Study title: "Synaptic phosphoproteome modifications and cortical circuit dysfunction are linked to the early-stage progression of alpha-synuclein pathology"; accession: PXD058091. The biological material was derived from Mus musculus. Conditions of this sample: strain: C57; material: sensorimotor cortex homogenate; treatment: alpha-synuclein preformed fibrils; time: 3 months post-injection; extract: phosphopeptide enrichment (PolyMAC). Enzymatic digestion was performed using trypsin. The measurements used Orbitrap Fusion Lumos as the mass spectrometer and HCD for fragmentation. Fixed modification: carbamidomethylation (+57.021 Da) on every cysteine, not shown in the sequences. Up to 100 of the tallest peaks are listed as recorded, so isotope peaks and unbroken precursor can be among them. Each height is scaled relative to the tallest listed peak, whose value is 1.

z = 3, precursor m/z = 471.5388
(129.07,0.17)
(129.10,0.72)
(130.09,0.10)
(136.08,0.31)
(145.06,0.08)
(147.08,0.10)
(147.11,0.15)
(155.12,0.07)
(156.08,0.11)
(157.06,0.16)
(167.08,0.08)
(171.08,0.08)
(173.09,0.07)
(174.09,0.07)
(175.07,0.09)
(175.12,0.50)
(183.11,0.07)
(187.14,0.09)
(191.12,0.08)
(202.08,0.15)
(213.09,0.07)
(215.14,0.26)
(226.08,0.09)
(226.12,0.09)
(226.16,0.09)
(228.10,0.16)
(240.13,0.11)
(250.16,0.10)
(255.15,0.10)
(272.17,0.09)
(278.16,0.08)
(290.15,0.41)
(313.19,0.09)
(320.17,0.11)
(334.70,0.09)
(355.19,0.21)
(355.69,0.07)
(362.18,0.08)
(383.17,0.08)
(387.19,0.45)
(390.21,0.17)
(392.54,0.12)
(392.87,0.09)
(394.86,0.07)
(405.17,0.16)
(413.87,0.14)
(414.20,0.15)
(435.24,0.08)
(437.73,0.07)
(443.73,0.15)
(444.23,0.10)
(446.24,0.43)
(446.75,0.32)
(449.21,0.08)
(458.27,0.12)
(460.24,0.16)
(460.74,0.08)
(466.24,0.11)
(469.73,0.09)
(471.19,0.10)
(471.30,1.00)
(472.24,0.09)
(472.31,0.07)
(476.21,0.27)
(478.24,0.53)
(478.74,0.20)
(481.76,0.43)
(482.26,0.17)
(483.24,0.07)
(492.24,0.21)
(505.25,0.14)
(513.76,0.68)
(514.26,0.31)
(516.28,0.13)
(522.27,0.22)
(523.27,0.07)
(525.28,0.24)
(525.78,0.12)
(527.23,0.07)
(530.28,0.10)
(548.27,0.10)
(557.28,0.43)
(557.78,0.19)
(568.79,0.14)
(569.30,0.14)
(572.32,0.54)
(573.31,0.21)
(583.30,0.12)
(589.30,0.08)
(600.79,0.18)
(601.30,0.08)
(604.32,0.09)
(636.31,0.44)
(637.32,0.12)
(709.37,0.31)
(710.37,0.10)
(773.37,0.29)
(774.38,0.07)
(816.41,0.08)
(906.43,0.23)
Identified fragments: 175.12 y1 +R | 435.24 y3 +LM(ox) | 522.27 y4 +S | 636.31 y5 +N | 773.37 y6 +H | 387.19 y6++ | 443.73 y7++ +L | 527.23 y8++ +S(ph) | 202.08 b3 +GGS | 458.27 y4-CH4SO | 572.32 y5-CH4SO | 709.37 y6-CH4SO | 355.19 y6-CH4SO++ | 478.24 y8-H3PO4++ | 513.76 y9-H3PO4++ | 557.28 y10-H3PO4++ | 600.79 y11-H3PO4++ | 174.09 a3 | 355.69 y6-CH4SO++ M+1 | 478.74 y8-H3PO4++ M+1 | 514.26 y9-H3PO4++ M+1 | 557.78 y10-H3PO4++ M+1 | 573.31 y5-CH4SO M+1 | 601.30 y11-H3PO4++ M+1 | 637.32 y5 M+1 | 710.37 y6-CH4SO M+1 | 774.38 y6 M+1
Candidates:
- GGSSAS(ph)LHNSLM(ox)R (secure)
PTMs: phosphorylation on S6 and oxidation on M12; Error: +2.2 ppm; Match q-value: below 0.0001; Protein's organism: Mus musculus; Neutral mass: 1411.595 Da; Order not shown by the fragments: G1-S3, S4-A5, L11-M12